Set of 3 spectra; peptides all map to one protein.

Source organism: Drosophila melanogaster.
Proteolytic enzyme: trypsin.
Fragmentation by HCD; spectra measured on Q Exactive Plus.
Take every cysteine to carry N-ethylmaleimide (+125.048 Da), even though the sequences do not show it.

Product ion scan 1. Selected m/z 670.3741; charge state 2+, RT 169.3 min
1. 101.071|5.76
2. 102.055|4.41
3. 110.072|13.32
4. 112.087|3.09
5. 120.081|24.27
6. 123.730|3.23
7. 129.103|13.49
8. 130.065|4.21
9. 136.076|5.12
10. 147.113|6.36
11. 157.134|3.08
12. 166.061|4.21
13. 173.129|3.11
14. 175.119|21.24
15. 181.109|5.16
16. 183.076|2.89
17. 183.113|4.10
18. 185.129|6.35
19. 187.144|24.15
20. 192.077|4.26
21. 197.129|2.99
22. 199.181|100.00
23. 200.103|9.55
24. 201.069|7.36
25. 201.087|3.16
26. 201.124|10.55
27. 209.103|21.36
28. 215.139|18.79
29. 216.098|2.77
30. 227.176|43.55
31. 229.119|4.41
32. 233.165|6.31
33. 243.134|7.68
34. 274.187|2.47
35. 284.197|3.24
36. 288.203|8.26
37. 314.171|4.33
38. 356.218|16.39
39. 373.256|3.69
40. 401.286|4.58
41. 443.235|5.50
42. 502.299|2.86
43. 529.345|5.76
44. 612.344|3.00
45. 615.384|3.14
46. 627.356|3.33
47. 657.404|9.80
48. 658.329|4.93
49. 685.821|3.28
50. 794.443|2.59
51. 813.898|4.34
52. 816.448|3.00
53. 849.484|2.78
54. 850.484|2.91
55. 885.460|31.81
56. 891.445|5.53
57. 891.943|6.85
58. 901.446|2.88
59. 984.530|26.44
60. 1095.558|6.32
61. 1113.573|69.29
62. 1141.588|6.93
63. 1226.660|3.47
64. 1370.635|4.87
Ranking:
- LIEVCQQILR, 99%
Peaks accounted for: 175.12 [y1]; 288.20 [y2]; 401.29 [y3]; 529.35 [y4]; 657.40 [y5]; 885.46 [y6]; 443.24 [y6++]; 984.53 [y7]; 1113.57 [y8]; 1226.66 [y9]; 227.18 [b2]; 356.22 [b3]; 1095.56 [y8-H2O]; 199.18 [a2]; 201.12 [internal-EV-CO]; 215.14 [internal-IE-CO]; 229.12 [internal-EV]; 243.13 [internal-IE]; 101.07 [imm. Q]; 102.06 [imm. E]; 112.09 [imm. R-NH3]

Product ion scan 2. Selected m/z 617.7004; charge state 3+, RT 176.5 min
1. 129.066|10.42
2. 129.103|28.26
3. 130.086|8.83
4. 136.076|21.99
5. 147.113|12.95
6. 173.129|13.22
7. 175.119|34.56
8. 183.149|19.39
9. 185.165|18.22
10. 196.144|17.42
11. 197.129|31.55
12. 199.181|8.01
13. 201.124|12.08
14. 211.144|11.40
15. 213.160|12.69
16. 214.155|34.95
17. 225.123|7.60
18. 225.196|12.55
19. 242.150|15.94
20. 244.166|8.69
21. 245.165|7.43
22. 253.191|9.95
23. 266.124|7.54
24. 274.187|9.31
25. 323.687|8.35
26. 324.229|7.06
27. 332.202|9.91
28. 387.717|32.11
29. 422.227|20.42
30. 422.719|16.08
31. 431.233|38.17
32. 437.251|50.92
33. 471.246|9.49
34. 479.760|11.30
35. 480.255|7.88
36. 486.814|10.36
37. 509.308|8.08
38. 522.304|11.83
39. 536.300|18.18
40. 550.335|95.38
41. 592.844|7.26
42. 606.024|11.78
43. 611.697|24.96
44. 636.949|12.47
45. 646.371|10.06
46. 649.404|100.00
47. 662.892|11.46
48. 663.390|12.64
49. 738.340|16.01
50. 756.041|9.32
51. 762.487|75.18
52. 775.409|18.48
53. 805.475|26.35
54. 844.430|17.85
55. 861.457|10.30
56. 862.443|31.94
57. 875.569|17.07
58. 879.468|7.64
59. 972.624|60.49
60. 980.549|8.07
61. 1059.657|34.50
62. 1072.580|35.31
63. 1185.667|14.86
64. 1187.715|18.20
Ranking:
- QLATLHQSPLLVIYVR, 99%
Peaks accounted for: 175.12 [y1]; 274.19 [y2]; 437.25 [y3]; 550.34 [y4]; 649.40 [y5]; 762.49 [y6]; 875.57 [y7]; 972.62 [y8]; 486.81 [y8++]; 1059.66 [y9]; 1187.72 [y10]; 662.89 [y11++]; 805.48 [y14++]; 242.15 [b2]; 879.47 [b8]; 225.12 [b2-NH3]; 509.31 [b5-H2O]; 646.37 [b6-H2O]; 323.69 [b6-H2O++]; 775.41 [b7-NH3]; 387.72 [b7-H2O++]; 861.46 [b8-H2O]; 862.44 [b8-NH3]; 431.23 [b8-H2O++]; 479.76 [b9-H2O++]; 480.26 [b9-NH3++]; 1072.58 [b10-NH3]; 536.30 [b10-H2O++]; 1185.67 [b11-NH3]; 592.84 [b11-H2O++]; 214.16 [a2]; 611.70 [p-H2O+++]; 183.15 [internal-PL-CO]; 185.17 [internal-LV-CO]; 211.14 [internal-PL]; 213.16 [internal-LV]; 266.12 [internal-HQ]; 324.23 [internal-PLL]; 136.08 [imm. Y]; 663.39 [y11++ M+1]

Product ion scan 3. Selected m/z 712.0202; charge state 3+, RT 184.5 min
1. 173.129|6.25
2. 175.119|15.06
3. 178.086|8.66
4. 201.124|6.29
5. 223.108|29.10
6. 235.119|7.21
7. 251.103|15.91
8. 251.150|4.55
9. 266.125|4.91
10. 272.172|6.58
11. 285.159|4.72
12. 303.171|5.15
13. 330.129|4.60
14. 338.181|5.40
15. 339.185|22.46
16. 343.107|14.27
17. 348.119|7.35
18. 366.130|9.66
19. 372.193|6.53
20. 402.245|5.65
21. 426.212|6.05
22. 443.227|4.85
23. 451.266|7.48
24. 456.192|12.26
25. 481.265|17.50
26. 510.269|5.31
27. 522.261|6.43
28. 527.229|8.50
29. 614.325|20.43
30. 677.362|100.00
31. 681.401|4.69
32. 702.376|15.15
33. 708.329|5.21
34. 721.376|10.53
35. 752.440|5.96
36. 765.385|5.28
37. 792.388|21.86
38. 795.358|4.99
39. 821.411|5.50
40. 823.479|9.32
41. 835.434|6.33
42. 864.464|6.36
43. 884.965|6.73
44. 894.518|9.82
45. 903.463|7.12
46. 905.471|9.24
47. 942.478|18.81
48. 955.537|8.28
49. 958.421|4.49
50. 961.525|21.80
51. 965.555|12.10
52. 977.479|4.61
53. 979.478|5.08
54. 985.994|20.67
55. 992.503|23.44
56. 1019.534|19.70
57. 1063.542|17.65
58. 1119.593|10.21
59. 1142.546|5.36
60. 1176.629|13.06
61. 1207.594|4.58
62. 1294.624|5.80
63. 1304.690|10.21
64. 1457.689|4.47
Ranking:
- YSDVDIHQLASLDPELYR, 99%
Peaks accounted for: 175.12 [y1]; 338.18 [y2]; 451.27 [y3]; 677.36 [y5]; 339.19 [y5++]; 792.39 [y6]; 905.47 [y7]; 992.50 [y8]; 1063.54 [y9]; 1176.63 [y10]; 1304.69 [y11]; 721.38 [y12++]; 835.43 [y14++]; 884.97 [y15++]; 942.48 [y16++]; 985.99 [y17++]; 251.10 [b2]; 366.13 [b3]; 958.42 [b8]; 1142.55 [b10]; 1457.69 [b13]; 977.48 [y17-NH3++]; 348.12 [b3-H2O]; 223.11 [a2]; 173.13 [internal-SL-CO]; 201.12 [internal-SL]; 251.15 [internal-IH]; 266.13 [internal-HQ]; 330.13 [internal-DVD]
Likely interfering peptide: CNLAAAAAALAAHK (2+, m/z 710.87): 343.11 [b2]; 456.19 [b3]; 527.23 [b4]; 681.40 [y7]; 752.44 [y8]; 823.48 [y9]; 894.52 [y10]; 965.56 [y11]

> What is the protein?
Ubiquitin-protein ligase E3C (Dmel\CG3356, Q9W196).

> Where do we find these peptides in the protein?
LIEVCQQILR (112-121), QLATLHQSPLLVIYVR (351-366), YSDVDIHQLASLDPELYR (891-908).

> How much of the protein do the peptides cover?
4% of the sequence (44 out of 1122 residues).